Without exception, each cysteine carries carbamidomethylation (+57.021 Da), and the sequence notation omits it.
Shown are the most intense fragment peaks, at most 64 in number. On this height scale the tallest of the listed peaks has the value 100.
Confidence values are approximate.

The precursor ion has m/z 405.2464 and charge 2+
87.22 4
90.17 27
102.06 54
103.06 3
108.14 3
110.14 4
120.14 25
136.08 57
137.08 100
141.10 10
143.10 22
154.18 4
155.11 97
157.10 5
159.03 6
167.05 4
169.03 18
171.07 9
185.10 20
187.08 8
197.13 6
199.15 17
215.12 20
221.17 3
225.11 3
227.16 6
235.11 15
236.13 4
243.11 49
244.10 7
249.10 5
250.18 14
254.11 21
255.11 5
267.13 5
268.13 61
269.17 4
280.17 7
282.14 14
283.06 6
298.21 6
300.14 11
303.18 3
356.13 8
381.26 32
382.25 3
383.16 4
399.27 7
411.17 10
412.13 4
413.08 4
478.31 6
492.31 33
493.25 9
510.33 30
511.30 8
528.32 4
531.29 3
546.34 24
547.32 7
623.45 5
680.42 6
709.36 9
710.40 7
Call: EGLELLK(+8.01), probability 99%
Modifications: a heavy SILAC label on K7; Explained intensity: 48%; Cleavages seen: 6 of 6; Protein's organism: Homo sapiens
Peak labels:
- 102.06: a1
- 137.08: y1-H2O
- 155.11: y1
- 159.03: a2
- 169.03: b2-H2O
- 187.08: b2
- 250.18: y2-H2O
- 268.13: y2
- 282.14: b3-H2O
- 300.14: b3
- 381.26: y3
- 382.25: y3 13C
- 411.17: b4-H2O
- 510.33: y4
- 511.30: y4 13C
- 623.45: y5
- 680.42: y6

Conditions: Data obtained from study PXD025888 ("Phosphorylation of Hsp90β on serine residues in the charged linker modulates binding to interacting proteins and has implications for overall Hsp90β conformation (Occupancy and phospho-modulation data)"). The sample derives from Homo sapiens. Which instrument? Orbitrap Fusion. Expect fragment mass errors of up to 0.5 m/z.